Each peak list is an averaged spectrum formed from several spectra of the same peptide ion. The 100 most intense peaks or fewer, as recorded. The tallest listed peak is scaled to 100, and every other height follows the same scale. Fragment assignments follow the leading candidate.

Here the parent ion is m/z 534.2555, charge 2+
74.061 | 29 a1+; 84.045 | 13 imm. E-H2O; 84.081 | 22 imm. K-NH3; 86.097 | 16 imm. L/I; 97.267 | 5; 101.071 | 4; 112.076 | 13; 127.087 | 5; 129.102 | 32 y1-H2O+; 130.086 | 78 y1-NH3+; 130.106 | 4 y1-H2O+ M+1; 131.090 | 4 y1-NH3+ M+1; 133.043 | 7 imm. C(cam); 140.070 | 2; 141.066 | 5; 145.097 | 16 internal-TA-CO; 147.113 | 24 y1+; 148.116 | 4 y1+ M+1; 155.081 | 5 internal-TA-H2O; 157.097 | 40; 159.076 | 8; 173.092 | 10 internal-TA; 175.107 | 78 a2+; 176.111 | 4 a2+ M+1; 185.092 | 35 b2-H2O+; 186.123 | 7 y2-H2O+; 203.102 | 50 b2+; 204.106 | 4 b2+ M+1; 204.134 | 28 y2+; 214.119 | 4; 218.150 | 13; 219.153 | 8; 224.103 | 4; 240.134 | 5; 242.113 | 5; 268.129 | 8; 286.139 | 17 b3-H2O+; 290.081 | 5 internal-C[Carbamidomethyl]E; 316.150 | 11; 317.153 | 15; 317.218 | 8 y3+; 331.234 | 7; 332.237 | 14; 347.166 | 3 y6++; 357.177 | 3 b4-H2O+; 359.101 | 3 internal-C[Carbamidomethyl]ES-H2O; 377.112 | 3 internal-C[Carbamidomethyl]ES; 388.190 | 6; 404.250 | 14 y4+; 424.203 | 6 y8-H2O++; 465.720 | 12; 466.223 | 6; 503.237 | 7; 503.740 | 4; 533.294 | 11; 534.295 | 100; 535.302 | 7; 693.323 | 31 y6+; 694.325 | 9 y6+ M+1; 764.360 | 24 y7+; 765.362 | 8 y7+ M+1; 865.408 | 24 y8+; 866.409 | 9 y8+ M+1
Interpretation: TTTAC[Carbamidomethyl]ESLGK (0.99)
Calculated mass: 1066.4965 Da
Cleavages seen: 7 of 9
Species: Escherichia coli

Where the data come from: Organism: Escherichia coli. Fragmentation by HCD.